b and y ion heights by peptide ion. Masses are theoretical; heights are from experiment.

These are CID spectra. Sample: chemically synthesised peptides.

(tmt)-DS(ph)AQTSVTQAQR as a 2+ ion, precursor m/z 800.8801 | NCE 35
mz = 303.178 | I = 5 | ion = y(2)
mz = 345.197 | I = 50 | ion = b(1)
mz = 374.215 | I = 12 | ion = y(3)
mz = 502.273 | I = 17 | ion = y(4)
mz = 509.767 | I = 1 | ion = y(9)^2+
mz = 512.195 | I = 20 | ion = b(2)
mz = 545.286 | I = 3 | ion = y(10)^2+
mz = 583.233 | I = 3 | ion = b(3)
mz = 603.321 | I = 37 | ion = y(5)
mz = 702.389 | I = 49 | ion = y(6)
mz = 711.291 | I = 31 | ion = b(4)
mz = 789.421 | I = 22 | ion = y(7)
mz = 812.339 | I = 2 | ion = b(5)
mz = 890.469 | I = 43 | ion = y(8)
mz = 899.371 | I = 1 | ion = b(6)
mz = 998.439 | I = 2 | ion = b(7)
mz = 1018.528 | I = 25 | ion = y(9)
mz = 1089.565 | I = 100 | ion = y(10)
mz = 1099.487 | I = 2 | ion = b(8)
mz = 1227.546 | I = 6 | ion = b(9)
mz = 1256.563 | I = 37 | ion = y(11)
mz = 1298.583 | I = 3 | ion = b(10)
mz = 1426.641 | I = 10 | ion = b(11)

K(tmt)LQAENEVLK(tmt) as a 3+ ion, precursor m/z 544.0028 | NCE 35
mz = 245.184 | I = 1 | ion = y(2)^2+
mz = 294.718 | I = 1 | ion = y(3)^2+
mz = 300.208 | I = 2 | ion = b(3)^2+
mz = 335.726 | I = 1 | ion = b(4)^2+
mz = 376.276 | I = 70 | ion = y(1)
mz = 400.247 | I = 7 | ion = b(5)^2+
mz = 416.260 | I = 6 | ion = y(5)^2+
mz = 457.269 | I = 27 | ion = b(6)^2+
mz = 471.349 | I = 28 | ion = b(2)
mz = 480.782 | I = 7 | ion = y(6)^2+
mz = 489.360 | I = 85 | ion = y(2)
mz = 516.300 | I = 11 | ion = y(7)^2+
mz = 521.790 | I = 49 | ion = b(7)^2+
mz = 571.324 | I = 74 | ion = b(8)^2+
mz = 580.330 | I = 2 | ion = y(8)^2+
mz = 588.428 | I = 27 | ion = y(3)
mz = 599.408 | I = 5 | ion = b(3)
mz = 627.866 | I = 100 | ion = b(9)^2+
mz = 636.872 | I = 5 | ion = y(9)^2+
mz = 670.445 | I = 3 | ion = b(4)
mz = 717.471 | I = 5 | ion = y(4)
mz = 799.488 | I = 3 | ion = b(5)
mz = 831.514 | I = 3 | ion = y(5)
mz = 913.530 | I = 1 | ion = b(6)

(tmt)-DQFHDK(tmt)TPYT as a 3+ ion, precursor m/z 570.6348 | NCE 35
mz = 283.129 | I = 3 | ion = y(2)
mz = 345.197 | I = 13 | ion = b(1)
mz = 379.195 | I = 10 | ion = b(4)^2+
mz = 380.182 | I = 16 | ion = y(3)
mz = 436.709 | I = 25 | ion = b(5)^2+
mz = 473.256 | I = 7 | ion = b(2)
mz = 477.261 | I = 10 | ion = y(6)^2+
mz = 481.229 | I = 7 | ion = y(4)
mz = 545.790 | I = 12 | ion = y(7)^2+
mz = 615.338 | I = 46 | ion = b(6)^2+
mz = 619.324 | I = 1 | ion = y(8)^2+
mz = 620.324 | I = 22 | ion = b(3)
mz = 665.861 | I = 100 | ion = b(7)^2+
mz = 683.354 | I = 6 | ion = y(9)^2+
mz = 757.383 | I = 3 | ion = b(4)
mz = 795.919 | I = 4 | ion = b(9)^2+
mz = 838.487 | I = 9 | ion = y(5)
mz = 872.410 | I = 6 | ion = b(5)
mz = 953.514 | I = 12 | ion = y(6)

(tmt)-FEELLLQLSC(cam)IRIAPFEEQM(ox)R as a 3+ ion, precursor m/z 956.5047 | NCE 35
mz = 861.492 | I = 50 | ion = b(5)
mz = 866.487 | I = 50 | ion = b(12)^2+
mz = 1145.129 | I = 50 | ion = b(17)^2+
mz = 1209.651 | I = 100 | ion = b(18)^2+